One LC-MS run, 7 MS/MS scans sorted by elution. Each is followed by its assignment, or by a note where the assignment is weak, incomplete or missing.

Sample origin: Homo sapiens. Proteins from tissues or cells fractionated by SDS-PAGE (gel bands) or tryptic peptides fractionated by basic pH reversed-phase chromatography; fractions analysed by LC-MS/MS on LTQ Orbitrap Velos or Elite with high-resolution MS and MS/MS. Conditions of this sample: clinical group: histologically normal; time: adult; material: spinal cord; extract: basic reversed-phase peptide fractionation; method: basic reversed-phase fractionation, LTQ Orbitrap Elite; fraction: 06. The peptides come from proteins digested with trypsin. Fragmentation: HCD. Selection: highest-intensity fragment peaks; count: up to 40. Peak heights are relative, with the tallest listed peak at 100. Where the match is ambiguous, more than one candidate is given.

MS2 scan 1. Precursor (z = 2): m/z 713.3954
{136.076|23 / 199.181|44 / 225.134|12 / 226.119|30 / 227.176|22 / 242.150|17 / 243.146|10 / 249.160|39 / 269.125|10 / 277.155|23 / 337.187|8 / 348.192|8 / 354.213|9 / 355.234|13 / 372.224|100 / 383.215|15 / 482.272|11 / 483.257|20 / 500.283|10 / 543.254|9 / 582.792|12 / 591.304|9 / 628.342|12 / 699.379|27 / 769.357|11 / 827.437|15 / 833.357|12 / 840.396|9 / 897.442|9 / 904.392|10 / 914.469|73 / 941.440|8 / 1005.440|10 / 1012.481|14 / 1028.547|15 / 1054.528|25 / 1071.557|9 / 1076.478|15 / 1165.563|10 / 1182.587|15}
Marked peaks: 372.224 -> y3 +PQK, 500.283 -> y4 +Q, 628.342 -> y5 +Q, 699.379 -> y6 +A, 827.437 -> y7 +Q, 914.469 -> y8 +S, 1071.557 -> y9 +R(+0.98), 227.176 -> b2 +IL, 355.234 -> b3 +Q, 354.213 -> y3-H2O, 482.272 -> y4-H2O, 483.257 -> y4-NH3, 897.442 -> y8-NH3, 1054.528 -> y9-NH3, 1182.587 -> y10-NH3, 591.304 -> y10-H2O^2, 199.181 -> a2, 226.119 -> int(QP), 242.150 -> int(LQ)
Possible peptides:
- ILQR(+0.98)SQAQQPQK, near certain, 99%
Taxon: Homo sapiens

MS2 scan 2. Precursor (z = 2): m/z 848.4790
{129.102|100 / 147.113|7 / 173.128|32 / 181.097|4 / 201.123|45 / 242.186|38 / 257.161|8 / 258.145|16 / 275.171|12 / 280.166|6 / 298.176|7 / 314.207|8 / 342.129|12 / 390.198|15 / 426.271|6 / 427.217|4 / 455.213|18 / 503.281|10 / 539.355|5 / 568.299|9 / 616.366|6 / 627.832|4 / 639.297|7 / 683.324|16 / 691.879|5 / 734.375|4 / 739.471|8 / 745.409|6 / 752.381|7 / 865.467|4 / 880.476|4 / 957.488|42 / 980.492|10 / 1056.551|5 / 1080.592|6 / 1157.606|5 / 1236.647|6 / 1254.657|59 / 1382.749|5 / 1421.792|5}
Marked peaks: 147.113 -> y1 +K, 275.171 -> y2 +Q, 390.198 -> y3 +D, 503.281 -> y4 +I, 616.366 -> y5 +I, 745.409 -> y6 +E, 957.488 -> y8 +PD, 1056.551 -> y9 +V, 1157.606 -> y10 +T, 1254.657 -> y11 +P, 627.832 -> y11^2, 1382.749 -> y12 +K, 691.879 -> y12^2, 201.123 -> b2 +SI, 314.207 -> b3 +I, 539.355 -> b5 +KP, 739.471 -> b7 +TV, 1080.592 -> b10 +PDE, 1421.792 -> b13 +IID, 129.102 -> y1-H2O, 257.161 -> y2-H2O, 258.145 -> y2-NH3, 1236.647 -> y11-H2O, 173.128 -> a2, 242.186 -> int(IK), 280.166 -> int(PTV-H2O), 298.176 -> int(PTV), 342.129 -> int(PDE), 426.271 -> int(KPTV), 455.213 -> int(PDEI), 568.299 -> int(PDEII), 639.297 -> int(PTVPDE), 683.324 -> int(PDEIID)
Possible peptides:
- SIIKPTVPDEIIDQK, near certain, 99%
Taxon: Homo sapiens

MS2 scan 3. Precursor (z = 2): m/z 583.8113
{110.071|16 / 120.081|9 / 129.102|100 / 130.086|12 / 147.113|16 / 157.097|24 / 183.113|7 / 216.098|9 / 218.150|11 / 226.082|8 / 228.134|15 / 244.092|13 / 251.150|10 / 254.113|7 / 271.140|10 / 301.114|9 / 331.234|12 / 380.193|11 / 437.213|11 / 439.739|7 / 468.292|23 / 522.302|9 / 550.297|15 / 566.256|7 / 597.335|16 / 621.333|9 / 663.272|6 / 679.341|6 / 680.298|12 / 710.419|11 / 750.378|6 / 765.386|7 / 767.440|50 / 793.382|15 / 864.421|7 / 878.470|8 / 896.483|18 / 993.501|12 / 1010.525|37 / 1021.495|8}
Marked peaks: 147.113 -> y1 +K, 218.150 -> y2 +A, 331.234 -> y3 +L, 468.292 -> y4 +H, 597.335 -> y5 +E, 710.419 -> y6 +L, 767.440 -> y7 +G, 896.483 -> y8 +E, 1010.525 -> y9 +N, 157.097 -> b1 +(+43.01)-I, 271.140 -> b2 +N, 130.086 -> y1-NH3, 878.470 -> y8-H2O, 439.739 -> y8-H2O^2, 993.501 -> y9-NH3, 254.113 -> b2-NH3, 129.102 -> a1, 216.098 -> int(NE-CO), 226.082 -> int(NE-H2O), 244.092 -> int(NE), 251.150 -> int(HL), 301.114 -> int(NEG), 380.193 -> int(LEH), 437.213 -> int(GLEH), 110.071 -> immonium H
Possible peptides:
- (+43.01)-INEGLEHLAK, near certain, 99%
Taxon: Homo sapiens

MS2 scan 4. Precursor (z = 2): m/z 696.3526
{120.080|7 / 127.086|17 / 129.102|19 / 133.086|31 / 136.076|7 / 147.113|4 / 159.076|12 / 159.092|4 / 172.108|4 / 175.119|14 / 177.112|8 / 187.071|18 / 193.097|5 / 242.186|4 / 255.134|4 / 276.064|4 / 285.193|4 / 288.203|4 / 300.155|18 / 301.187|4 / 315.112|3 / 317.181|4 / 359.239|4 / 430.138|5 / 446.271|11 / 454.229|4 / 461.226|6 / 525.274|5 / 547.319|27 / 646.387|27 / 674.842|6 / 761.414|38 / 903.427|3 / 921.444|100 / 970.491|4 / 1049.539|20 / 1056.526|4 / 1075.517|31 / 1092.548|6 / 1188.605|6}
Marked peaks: 175.119 -> y1 +R, 288.203 -> y2 +L, 359.239 -> y3 +A, 446.271 -> y4 +S, 547.319 -> y5 +T, 646.387 -> y6 +V, 761.414 -> y7 +D, 921.444 -> y8 +C(+57.02), 461.226 -> y8^2, 1092.548 -> y9 +K(+43.01), 187.071 -> b2 +DA, 300.155 -> b3 +L, 903.427 -> y8-H2O, 1075.517 -> y9-NH3, 1188.605 -> y10-NH3, 454.229 -> b4-NH3, 159.076 -> a2, 276.064 -> int(C(+57.02)D), 285.193 -> int(LK(+43.01))
Possible peptides:
- DALK(+43.01)C(+57.02)DVTSALR, toss-up, 50%
- (+43.01)-DALKC(+57.02)DVTSALR, toss-up, 45%
Taxon: Homo sapiens

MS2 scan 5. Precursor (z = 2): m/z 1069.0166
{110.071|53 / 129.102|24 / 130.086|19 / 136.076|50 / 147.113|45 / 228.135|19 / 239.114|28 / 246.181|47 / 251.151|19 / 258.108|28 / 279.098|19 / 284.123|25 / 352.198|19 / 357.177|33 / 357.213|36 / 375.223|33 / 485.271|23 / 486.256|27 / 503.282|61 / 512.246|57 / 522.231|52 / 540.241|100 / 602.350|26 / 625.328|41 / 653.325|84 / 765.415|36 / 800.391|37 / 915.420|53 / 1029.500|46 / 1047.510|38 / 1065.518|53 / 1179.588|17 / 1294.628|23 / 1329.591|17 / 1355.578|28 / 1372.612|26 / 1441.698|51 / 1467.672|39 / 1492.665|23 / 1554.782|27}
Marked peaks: 147.113 -> y1 +K, 246.181 -> y2 +V, 375.223 -> y3 +E, 503.282 -> y4 +Q, 602.350 -> y5 +V, 765.415 -> y6 +Y, 1065.518 -> y9 +NAD, 540.241 -> b5, 653.325 -> b6 +L, 800.391 -> b7 +F, 915.420 -> b8 +D, 1372.612 -> b12, 129.102 -> y1-H2O, 130.086 -> y1-NH3, 357.213 -> y3-H2O, 485.271 -> y4-H2O, 486.256 -> y4-NH3, 1047.510 -> y9-H2O, 1467.672 -> y12-NH3, 284.123 -> b3-H2O, 522.231 -> b5-H2O, 1355.578 -> b12-NH3, 512.246 -> a5, 625.328 -> a6, 228.135 -> int(VQ), 239.114 -> int(TH), 251.151 -> int(HL), 258.108 -> int(QE), 279.098 -> int(DY), 352.198 -> int(THL), 357.177 -> int(VQE), 110.071 -> immonium H, 136.076 -> immonium Y
Possible peptides:
- DSVTHLFDR(+0.98)NADYVQEVK, likely, 80%
- DSVTHLFDRN(+0.98)ADYVQEVK, long shot, 20%
Taxon: Homo sapiens

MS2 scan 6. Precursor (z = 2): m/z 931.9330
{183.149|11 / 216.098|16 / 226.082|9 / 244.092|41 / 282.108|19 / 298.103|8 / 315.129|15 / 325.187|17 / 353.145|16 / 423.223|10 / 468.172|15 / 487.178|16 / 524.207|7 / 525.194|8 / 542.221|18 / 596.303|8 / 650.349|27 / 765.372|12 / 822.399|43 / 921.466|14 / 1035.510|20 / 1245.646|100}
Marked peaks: 423.223 -> y3 +FEK, 650.349 -> y6 +GGL, 765.372 -> y7 +D, 822.399 -> y8 +G, 921.466 -> y9 +V, 1035.510 -> y10 +N, 1245.646 -> y12 +PI, 244.092 -> b2 +NE, 315.129 -> b3 +A, 487.178 -> b5 +DG, 226.082 -> b2-H2O, 298.103 -> b3-NH3, 216.098 -> a2, 325.187 -> int(PIN), 596.303 -> int(PINVGD)
Possible peptides:
- NEADGMPINVGDGGLFEK, near certain, 99%
Taxon: Homo sapiens

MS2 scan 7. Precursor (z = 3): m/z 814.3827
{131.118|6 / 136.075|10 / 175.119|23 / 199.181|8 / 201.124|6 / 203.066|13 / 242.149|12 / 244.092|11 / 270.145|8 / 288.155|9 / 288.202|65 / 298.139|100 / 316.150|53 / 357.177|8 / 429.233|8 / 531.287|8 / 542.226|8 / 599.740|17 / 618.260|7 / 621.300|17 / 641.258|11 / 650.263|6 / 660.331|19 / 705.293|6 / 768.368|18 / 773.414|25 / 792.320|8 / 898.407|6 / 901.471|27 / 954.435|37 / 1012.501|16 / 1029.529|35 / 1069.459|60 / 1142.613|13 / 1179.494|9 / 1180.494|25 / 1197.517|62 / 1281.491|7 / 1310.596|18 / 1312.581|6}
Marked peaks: 175.119 -> y1 +R, 288.202 -> y2 +L, 531.287 -> y4 +NE, 660.331 -> y5 +E, 773.414 -> y6 +L, 901.471 -> y7 +Q, 1029.529 -> y8 +Q, 1142.613 -> y9 +I, 618.260 -> b5, 705.293 -> b6 +S, 792.320 -> b7 +S, 542.226 -> b9^2 +YQ, 599.740 -> b10^2 +D, 650.263 -> b11^2 +T, 1012.501 -> y8-NH3, 641.258 -> b11-H2O^2, 270.145 -> int(LSS-H2O), 288.155 -> int(LSS), 298.139 -> int(DLS-H2O), 316.150 -> int(DLS), 357.177 -> int(LEN), 136.075 -> immonium Y
Possible peptides:
- HN(+0.98)HDLSSYQDTIQQLENELR, near certain, 99%
Taxon: Homo sapiens